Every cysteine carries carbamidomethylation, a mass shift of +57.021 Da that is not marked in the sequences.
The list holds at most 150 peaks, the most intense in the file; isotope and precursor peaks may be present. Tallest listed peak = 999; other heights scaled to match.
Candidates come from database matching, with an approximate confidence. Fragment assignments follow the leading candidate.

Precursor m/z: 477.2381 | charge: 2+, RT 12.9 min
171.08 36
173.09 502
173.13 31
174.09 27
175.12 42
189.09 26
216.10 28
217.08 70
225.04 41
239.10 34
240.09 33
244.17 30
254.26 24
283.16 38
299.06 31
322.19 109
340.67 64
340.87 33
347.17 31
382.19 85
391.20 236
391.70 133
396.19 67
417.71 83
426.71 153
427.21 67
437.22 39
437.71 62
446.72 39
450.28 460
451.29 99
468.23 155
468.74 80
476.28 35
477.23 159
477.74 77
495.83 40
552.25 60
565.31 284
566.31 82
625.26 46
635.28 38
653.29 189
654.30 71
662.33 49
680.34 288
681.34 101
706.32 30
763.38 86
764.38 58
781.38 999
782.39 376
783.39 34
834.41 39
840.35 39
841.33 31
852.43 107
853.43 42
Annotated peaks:
450.28  y3
565.31  y4
283.16  y4++
680.34  y5
340.67  y5++
781.38  y6
391.20  y6++
852.43  y7
426.71  y7++
173.09  b2
662.33  y5-H2O
382.19  y6-H2O++
834.41  y7-H2O
417.71  y7-H2O++
468.23  prec-H2O++
189.09  int TD-CO
217.08  int TD
174.09  b2 iso1
391.70  y6++ iso1
427.21  y7++ iso1
451.29  y3 iso1
468.74  prec-H2O++ iso1
566.31  y4 iso1
681.34  y5 iso1
782.39  y6 iso1
783.39  y6 iso2
853.43  y7 iso1
Rank 1: TATDDFRK
Estimated probability: 99%
Mods: none
Chemical formula: C40H64N12O15
Precursor error: +0.2 ppm
Explained intensity: 74%
Bonds covered: 5 of 7
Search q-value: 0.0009
Precursor neutral mass: 952.462 Da
Residues the ladder does not order: F6-K8

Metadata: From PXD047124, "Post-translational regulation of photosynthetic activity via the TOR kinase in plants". Organism of origin: Nicotiana benthamiana. Conditions of this sample: material: leaf; treatment: biotin labelling; time: 30 min; extract: streptavidin enrichment of biotinylated proteins. The proteins underwent trypsin digestion. Acquired on Q Exactive with HCD.